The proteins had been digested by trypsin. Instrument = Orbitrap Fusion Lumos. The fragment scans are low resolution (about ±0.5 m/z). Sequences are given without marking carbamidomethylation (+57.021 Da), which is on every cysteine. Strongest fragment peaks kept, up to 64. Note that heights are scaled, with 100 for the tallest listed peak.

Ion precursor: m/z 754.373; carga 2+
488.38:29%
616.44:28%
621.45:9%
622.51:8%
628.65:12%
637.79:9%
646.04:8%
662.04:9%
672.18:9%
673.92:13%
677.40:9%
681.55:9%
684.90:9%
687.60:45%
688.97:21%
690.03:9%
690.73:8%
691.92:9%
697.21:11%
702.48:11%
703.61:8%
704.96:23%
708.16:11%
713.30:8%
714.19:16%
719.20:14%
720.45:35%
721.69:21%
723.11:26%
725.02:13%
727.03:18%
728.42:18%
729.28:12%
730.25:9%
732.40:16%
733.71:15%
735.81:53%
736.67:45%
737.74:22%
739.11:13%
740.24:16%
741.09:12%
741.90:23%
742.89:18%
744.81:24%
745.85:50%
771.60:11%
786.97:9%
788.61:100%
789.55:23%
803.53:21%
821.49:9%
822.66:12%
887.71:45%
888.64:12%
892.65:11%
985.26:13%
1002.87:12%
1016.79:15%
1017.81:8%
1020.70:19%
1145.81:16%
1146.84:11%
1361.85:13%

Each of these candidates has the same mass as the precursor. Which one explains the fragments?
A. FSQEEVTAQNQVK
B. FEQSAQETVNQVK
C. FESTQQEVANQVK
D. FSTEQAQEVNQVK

Option: A; peptide: FSQEEVTAQNQVK. Per candidate, the matched b and y ions number 14 for A, 5 for B, 6 for C and 4 for D.

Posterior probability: 0.99
Peak assignments: y4 (488.38), y5 (616.44), b5 (621.45), y11++ (637.79), y6 (687.60), b6-H2O (702.48), b6 (720.45), precursor-H2O++ (745.85), y7-NH3 (771.60), y7 (788.61), y7 isotope (789.55), b7-H2O (803.53), b7 (821.49), y8 (887.71), y8 isotope (888.64), b8 (892.65), y9 (1016.79), y9 isotope (1017.81), b9 (1020.70), y10 (1145.81), y10 isotope (1146.84), b12 (1361.85)